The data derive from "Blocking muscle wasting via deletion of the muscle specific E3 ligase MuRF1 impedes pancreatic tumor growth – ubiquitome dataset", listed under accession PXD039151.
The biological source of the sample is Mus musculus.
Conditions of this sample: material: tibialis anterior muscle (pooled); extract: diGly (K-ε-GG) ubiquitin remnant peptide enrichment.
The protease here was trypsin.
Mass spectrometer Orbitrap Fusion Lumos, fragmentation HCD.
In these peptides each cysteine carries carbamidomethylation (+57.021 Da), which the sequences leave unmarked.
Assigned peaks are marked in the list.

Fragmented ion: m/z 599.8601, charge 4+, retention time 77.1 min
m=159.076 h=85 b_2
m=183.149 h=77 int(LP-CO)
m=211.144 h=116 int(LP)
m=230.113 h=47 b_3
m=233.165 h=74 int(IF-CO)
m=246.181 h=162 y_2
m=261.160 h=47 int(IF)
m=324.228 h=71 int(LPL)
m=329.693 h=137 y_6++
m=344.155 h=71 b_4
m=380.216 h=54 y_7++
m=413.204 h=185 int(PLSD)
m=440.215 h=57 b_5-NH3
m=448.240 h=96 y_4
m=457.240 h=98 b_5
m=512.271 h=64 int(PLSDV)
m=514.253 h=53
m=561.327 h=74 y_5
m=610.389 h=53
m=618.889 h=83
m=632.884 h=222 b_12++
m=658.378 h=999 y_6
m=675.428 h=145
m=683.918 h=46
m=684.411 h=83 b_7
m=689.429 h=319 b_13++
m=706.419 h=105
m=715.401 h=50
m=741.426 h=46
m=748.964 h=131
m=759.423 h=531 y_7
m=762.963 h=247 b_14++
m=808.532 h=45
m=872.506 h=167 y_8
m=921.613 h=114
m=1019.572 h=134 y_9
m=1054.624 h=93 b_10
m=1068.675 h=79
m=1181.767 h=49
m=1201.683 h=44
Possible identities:
#1 SAANLKVKELPLIFITPLSDVK | 99%
Formula: C112H190N26O31; Calculated mass: 2395.4090 Da; Mass error: +0.9 ppm; Backbone bonds with an ion: 14 of 21; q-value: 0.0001; Residues whose order the peaks leave open: S1-A2, K6-V7, K8-L10, P11-L12, S19-D20, V21-K22